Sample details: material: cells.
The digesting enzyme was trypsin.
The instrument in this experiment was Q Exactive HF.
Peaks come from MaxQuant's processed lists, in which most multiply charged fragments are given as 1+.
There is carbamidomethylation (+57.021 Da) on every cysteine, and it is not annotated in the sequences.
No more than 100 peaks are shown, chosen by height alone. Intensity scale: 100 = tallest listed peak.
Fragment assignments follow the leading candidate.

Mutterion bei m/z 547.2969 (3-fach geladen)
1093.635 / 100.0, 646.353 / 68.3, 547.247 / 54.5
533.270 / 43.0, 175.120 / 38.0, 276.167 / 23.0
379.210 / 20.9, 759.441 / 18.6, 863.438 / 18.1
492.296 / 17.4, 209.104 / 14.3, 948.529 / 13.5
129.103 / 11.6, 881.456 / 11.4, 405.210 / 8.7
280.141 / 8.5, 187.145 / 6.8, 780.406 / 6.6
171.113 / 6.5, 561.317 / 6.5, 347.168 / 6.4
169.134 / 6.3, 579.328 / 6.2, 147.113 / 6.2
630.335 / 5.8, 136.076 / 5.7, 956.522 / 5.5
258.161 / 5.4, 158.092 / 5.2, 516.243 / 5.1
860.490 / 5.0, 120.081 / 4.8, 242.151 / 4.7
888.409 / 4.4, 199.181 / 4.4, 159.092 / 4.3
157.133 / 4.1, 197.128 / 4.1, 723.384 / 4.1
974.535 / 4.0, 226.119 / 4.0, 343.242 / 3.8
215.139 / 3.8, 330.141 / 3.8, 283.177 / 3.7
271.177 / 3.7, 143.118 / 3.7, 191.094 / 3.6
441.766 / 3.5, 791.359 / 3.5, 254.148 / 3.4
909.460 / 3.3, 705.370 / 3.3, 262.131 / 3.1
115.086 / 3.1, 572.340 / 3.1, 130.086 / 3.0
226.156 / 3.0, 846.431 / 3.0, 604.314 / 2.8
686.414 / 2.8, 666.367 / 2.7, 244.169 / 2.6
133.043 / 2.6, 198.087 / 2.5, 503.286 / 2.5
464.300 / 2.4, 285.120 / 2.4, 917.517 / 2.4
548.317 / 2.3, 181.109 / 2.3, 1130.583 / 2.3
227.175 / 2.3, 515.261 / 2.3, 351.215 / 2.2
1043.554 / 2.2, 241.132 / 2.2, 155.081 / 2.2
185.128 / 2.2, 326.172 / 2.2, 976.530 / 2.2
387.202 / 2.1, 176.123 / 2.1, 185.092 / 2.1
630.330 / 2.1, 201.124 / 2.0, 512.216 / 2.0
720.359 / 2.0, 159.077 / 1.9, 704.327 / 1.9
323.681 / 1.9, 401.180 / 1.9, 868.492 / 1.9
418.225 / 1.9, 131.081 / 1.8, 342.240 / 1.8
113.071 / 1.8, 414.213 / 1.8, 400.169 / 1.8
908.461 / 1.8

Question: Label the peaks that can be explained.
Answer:
y_1 +R: 175.120
y_2 +T: 276.167
y_3 +E: 405.210
y_4 +Q: 533.270
y_5 +I: 646.353
y_5++: 323.681
y_6 +I: 759.441
y_7 +T: 860.490
y_8 +G: 917.517
y_9 +G: 974.535
b_2 +HA: 209.104
b_3 +A: 280.141
b_4 +V: 379.210
b_5 +L: 492.296
b_6 +S: 579.328
b_7 +S: 666.367
b_8 +G: 723.384
b_9 +G: 780.406
b_10 +T: 881.456
y_1-NH3: 158.092
y_2-H2O: 258.161
y_3-H2O: 387.202
y_4-H2O: 515.261
y_4-NH3: 516.243
y_9-H2O: 956.522
y_10-H2O: 1043.554
y_11-H2O: 1130.583
b_2-H2O: 191.094
b_3-H2O: 262.131
b_6-H2O: 561.317
b_8-H2O: 705.370
b_10-H2O: 863.438
b_11-H2O: 976.530
a_2: 181.109
a_4: 351.215
a_5: 464.300
internal-GT-CO: 131.081
internal-AV-CO: 143.118
internal-GT: 159.077
internal-AV: 171.113
internal-TI-CO: 187.145
internal-TI-H2O: 197.128
internal-II-CO: 199.181
internal-LS: 201.124
internal-TI: 215.139
internal-II: 227.175
internal-IQ: 242.151
y_1 isotope: 176.123

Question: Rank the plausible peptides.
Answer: HAAVLSSGGTIIQETR (99%)

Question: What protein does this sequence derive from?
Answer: Aspartyl/glutamyl-tRNA(Asn/Gln) amidotransferase subunit B (gatB, A0ABY3YYM5), residues 258 to 273.

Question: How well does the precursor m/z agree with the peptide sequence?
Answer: The calculated m/z is 547.2969, so the error is 0.0 ppm.